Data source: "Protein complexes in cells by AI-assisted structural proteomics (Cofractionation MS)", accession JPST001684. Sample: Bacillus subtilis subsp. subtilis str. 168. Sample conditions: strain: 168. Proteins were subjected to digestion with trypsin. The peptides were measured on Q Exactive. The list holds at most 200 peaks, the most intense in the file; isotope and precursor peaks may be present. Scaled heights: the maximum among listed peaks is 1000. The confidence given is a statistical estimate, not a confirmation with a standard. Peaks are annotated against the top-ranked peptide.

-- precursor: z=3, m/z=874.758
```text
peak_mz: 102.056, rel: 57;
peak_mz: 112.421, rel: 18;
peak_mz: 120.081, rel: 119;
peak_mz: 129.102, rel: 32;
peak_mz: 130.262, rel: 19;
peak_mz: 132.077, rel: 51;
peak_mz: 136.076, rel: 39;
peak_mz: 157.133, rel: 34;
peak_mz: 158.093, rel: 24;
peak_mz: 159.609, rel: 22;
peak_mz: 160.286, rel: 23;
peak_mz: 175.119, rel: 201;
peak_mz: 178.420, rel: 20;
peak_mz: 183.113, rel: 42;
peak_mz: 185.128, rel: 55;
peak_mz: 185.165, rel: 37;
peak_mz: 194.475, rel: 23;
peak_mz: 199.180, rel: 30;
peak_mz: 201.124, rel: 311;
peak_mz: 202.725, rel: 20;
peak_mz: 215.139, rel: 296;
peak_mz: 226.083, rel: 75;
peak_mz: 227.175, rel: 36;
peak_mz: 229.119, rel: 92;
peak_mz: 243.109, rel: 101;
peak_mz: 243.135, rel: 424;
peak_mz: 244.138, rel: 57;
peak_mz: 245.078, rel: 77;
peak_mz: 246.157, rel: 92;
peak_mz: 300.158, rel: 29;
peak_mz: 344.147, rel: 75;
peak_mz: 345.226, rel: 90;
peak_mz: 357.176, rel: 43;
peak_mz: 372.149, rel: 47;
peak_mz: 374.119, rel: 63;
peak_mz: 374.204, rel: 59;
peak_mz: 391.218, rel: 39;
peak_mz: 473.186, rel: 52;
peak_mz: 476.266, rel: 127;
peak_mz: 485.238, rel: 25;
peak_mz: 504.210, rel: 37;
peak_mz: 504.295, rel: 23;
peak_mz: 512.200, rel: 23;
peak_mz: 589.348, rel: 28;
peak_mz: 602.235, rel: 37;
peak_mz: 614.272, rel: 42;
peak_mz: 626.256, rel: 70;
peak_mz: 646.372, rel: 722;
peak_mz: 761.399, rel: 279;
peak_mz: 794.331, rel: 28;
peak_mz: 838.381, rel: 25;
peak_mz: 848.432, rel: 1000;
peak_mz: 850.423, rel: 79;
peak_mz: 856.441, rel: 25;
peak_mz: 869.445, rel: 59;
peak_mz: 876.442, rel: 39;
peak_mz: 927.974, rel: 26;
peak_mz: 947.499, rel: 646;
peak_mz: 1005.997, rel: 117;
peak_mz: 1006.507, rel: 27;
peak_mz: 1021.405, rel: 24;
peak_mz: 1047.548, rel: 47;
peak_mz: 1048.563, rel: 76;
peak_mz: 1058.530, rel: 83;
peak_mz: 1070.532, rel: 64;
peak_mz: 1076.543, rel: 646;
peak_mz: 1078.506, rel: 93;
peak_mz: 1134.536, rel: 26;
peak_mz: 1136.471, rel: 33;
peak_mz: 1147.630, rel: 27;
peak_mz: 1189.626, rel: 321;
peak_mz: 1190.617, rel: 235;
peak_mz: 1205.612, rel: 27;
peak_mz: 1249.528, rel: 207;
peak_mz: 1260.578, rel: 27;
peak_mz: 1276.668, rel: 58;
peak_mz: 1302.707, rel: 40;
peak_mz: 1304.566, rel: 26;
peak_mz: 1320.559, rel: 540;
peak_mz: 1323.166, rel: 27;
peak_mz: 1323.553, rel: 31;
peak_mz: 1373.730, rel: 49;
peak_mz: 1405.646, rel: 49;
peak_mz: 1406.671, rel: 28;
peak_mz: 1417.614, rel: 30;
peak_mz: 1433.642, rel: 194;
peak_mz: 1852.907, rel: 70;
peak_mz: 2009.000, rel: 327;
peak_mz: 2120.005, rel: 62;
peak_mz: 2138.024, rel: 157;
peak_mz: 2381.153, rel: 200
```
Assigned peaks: 175.119 (y1 +R), 246.157 (y2 +A), 345.226 (y3 +V), 476.266 (y4 +M), 589.348 (y5 +L), 646.372 (y6 +G), 761.399 (y7 +D), 848.432 (y8 +S), 947.499 (y9 +V), 1076.543 (y10 +E), 1189.626 (y11 +L), 1302.707 (y12 +I), 1373.730 (y13 +A), 869.445 (y16²⁺ +NID[Cation:Na]), 1852.907 (y17 +D), 2009.000 (y19 +GV), 2138.024 (y20 +E), 243.135 (b2 +IE), 357.176 (b3 +N), 485.238 (b4 +Q), 614.272 (b5 +E), 1249.528 (b11), 1320.559 (b12 +A), 1433.642 (b13 +I), 158.093 (y1-NH3), 1058.530 (y10-H2O), 2120.005 (y20-H2O), 215.139 (a2), 157.133 (internal AI-CO), 185.128 (internal AI), 199.180 (internal IL-CO), 201.124 (internal EV-CO), 227.175 (internal IL), 229.119 (internal EV), 243.109 (internal NQ), 372.149 (internal ENQ), 102.056 (imm. E), 244.138 (b2+i)
Sequence: IENQEGVDNIDAILEVSDGLMVAR, carrying a sodium ion in place of a proton (+21.982 Da) at an undetermined site [good, 90%]
Taxon: Bacillus subtilis | Measured neutral mass: 2621.252 Da